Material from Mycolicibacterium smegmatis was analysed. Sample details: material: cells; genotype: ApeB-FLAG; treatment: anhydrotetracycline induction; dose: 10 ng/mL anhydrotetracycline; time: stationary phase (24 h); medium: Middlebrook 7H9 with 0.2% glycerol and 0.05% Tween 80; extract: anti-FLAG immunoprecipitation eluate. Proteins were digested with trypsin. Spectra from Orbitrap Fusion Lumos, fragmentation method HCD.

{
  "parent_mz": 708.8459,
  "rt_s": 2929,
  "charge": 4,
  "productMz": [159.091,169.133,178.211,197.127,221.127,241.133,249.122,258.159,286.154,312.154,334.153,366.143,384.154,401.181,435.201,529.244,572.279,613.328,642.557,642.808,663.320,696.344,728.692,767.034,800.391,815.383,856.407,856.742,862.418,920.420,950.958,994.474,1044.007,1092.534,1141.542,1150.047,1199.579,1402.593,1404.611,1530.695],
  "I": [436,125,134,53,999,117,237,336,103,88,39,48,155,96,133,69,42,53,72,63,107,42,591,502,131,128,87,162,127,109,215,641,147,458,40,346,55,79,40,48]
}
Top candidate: TFWVDPVSGTIVKSEEHGYQYYAR
Est. probability: 99%
Modifications: none; Chemical formula: C131H186N32O39; Precursor mass error: -0.4 ppm; Backbone bonds with an ion: 13 of 23; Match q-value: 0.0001; Species: Mycolicibacterium smegmatis; Order taken from the database: T1-F2, G9-I11, S14-E16, G18-Q20, Y21-R24
Assignments: immonium W (159.091), internal PV-28 (169.133), internal PV (197.127), a2 (221.127), b2 (249.122), internal WV-28 (258.159), internal WV (286.154), internal VDP (312.154), internal FW (334.153), internal WVD (401.181), b3 (435.201), y8^2+ (529.244), y4 (572.279), y17^3+ (663.320), y18^3+ (696.344), y19^3+ (728.692), y20^3+ (767.034), y13^2+ (815.383), y7 (920.420), y16^2+ (950.958), y17^2+ (994.474), y18^2+ (1044.007), y19^2+ (1092.534), y20-17^2+ (1141.542), y20^2+ (1150.047), y21^2+ (1199.579), y11 (1402.593), y12 (1530.695)